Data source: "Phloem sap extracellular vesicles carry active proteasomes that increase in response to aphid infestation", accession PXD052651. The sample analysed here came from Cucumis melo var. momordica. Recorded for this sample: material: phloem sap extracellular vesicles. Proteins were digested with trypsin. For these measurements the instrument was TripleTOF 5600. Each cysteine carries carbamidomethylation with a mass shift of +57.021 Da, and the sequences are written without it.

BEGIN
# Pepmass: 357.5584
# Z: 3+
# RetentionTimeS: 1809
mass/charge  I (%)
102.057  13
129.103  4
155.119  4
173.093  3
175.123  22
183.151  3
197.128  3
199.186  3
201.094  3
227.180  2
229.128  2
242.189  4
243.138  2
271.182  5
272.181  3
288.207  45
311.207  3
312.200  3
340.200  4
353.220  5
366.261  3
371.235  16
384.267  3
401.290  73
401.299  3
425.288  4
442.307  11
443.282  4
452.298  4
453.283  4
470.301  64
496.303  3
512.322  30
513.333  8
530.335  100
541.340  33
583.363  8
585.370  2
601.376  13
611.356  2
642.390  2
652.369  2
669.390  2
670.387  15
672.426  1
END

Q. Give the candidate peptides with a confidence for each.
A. KLEVAELIR
Match probability: 99%
Other candidates: none found

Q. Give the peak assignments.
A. 102.057 (immonium E), 175.123 (y(1)), 227.180 (internal LI), 242.189 (b(2)), 243.138 (internal LE), 271.182 (y(2)-NH3), 288.207 (y(2)), 353.220 (b(3)-H2O), 371.235 (b(3)), 384.267 (y(3)-NH3), 401.290 (y(3)), 442.307 (a(4)), 452.298 (b(4)-H2O), 453.283 (b(4)-NH3), 470.301 (b(4)), 512.322 (y(4)-H2O), 530.335 (y(4)), 541.340 (b(5)), 583.363 (y(5)-H2O), 601.376 (y(5)), 642.390 (a(6)), 652.369 (b(6)-H2O), 670.387 (b(6))

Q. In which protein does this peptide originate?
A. Protein PHLOEM PROTEIN 2-LIKE A1-like (E5676_scaffold1317G00730, A0A5D3BZV6), residues 44 to 52.